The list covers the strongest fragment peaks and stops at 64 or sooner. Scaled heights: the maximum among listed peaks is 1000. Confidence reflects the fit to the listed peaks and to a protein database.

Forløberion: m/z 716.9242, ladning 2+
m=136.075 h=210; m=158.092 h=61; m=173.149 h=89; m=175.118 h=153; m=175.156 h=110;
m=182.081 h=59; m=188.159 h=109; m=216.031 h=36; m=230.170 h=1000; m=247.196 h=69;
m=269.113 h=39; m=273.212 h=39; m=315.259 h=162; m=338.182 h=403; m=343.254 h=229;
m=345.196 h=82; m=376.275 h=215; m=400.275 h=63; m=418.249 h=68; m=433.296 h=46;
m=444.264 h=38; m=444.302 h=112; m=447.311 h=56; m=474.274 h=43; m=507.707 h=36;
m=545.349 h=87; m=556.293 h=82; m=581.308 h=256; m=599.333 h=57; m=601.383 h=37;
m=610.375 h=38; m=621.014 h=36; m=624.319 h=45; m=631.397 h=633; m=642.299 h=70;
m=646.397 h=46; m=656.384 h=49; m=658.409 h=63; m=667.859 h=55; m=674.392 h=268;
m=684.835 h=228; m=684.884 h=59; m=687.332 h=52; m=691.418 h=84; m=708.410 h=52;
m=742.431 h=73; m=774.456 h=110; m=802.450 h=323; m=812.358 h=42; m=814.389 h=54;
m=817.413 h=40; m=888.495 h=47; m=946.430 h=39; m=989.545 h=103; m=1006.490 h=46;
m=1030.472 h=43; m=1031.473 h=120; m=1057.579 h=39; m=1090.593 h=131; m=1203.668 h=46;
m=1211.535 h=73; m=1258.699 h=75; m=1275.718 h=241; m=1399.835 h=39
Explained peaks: 376.275 -> y1, 447.311 -> y2, 631.397 -> y4, 888.495 -> y6, 989.545 -> y7, 1090.593 -> y8, 343.254 -> b1, 444.302 -> b2, 545.349 -> b3, 674.392 -> b4, 802.450 -> b5, 1057.579 -> b8, 742.431 -> y5-NH3, 656.384 -> b4-H2O, 315.259 -> a1, 646.397 -> a4, 774.456 -> a5, 708.410 -> prec-NH3²⁺, 230.170 -> intact tag
Peptide: [TMT6plex]-LTTEQPSAK[TMT6plex] - 99%
Modifications: a TMT 6/10/11-plex tag on the N-terminus and a TMT 6/10/11-plex tag on K9
Calculated mass: 1431.8339 Da
Precursor error: -0.0 ppm
Intensity explained: 50%
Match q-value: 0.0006
Protein match: Mitogen-activated protein kinase kinase kinase 5 (Map3k5, O35099)
Location: 534-542
Protein's organism: Mus musculus
Stretches of unproven order: P6-S7

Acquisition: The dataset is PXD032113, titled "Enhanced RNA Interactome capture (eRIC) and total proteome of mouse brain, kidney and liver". Organism(s): Mus musculus. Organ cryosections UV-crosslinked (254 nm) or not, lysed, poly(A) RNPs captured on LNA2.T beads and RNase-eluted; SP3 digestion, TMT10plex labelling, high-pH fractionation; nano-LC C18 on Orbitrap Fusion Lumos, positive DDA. Protein digestion was performed with trypsin. The peptides were measured on Orbitrap Fusion Lumos.